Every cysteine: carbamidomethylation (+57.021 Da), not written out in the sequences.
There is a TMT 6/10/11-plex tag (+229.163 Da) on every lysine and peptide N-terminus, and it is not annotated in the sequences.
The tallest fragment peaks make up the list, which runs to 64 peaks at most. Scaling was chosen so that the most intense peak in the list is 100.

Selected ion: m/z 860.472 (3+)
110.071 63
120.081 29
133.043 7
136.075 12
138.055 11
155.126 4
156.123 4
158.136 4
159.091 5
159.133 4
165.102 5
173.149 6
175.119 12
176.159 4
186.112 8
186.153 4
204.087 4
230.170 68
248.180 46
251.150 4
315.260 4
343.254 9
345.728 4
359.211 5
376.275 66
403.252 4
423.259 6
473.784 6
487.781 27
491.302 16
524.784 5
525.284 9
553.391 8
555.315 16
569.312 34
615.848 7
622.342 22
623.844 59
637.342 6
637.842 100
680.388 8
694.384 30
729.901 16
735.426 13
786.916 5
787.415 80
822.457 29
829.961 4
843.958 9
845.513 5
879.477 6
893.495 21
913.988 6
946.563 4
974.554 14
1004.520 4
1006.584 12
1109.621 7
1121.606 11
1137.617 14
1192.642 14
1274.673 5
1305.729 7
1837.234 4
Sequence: EKEEYHLADLASLMDK
Match probability: 99%
Calculated mass: 2578.3921 Da; Share of listed intensity explained: 69%; Cleavages seen: 14 of 15; Protein's organism: Mus musculus; Precursor neutral mass: 2578.394 Da
Marked peaks:
  637.84 b(6) 2+
  787.42 b(9) 2+
  230.17 cleaved tag
  376.28 y(1)
  110.07 imm(H)
  569.31 b(5) 2+
  694.38 b(7) 2+
  822.46 y(5)
  487.78 b(4) 2+
  622.34 y(3)
  893.50 y(6)
  491.30 y(2)
  729.90 b(8) 2+
  1192.64 y(9)
  974.55 b(4)
  1137.62 b(5)
  735.43 y(4)
  136.08 imm(Y)
  1006.58 y(7)
  1121.61 y(8)
  843.96 b(10) 2+
  1305.73 y(10)
  1109.62 a(5)
  913.99 b(12)-H2O 2+
  879.48 b(11) 2+
  423.26 b(3) 2+
  1274.67 b(6)
  845.51 b(3)
  359.21 b(1)
  946.56 a(4)
  251.15 HL internal

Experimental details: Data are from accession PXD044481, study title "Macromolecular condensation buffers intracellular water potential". Source species: Mus musculus. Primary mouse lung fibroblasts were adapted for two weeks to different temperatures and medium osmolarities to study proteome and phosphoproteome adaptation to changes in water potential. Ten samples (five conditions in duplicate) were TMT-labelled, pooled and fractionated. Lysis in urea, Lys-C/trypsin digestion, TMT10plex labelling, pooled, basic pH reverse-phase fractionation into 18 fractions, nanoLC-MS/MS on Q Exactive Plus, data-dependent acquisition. Sample details: material: primary lung fibroblasts; tmt channels: control, hypoosmotic, hyperosmotic, low temperature, high temperature (duplicates) mixed in one run. Proteins were subjected to digestion with trypsin. Fragmentation mode: HCD.